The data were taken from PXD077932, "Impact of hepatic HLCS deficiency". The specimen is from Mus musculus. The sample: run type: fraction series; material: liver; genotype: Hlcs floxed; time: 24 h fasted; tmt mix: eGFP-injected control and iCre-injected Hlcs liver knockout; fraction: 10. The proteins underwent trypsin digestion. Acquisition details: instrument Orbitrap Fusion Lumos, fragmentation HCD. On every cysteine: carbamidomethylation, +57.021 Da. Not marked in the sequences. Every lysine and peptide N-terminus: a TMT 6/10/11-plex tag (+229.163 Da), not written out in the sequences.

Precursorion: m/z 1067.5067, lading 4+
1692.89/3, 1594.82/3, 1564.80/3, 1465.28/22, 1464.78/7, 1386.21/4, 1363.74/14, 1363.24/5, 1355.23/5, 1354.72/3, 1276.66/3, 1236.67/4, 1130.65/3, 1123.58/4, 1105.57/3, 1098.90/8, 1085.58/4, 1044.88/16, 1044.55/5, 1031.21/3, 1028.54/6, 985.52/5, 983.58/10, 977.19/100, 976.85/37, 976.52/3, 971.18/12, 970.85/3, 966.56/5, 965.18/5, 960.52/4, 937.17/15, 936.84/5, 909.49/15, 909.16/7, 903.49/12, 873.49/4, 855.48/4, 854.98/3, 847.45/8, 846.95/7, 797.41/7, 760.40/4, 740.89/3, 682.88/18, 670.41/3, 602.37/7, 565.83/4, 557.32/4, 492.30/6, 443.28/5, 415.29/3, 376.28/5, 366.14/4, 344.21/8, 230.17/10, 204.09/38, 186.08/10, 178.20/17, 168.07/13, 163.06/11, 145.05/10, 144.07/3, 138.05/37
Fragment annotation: none made
Interpretation: unidentified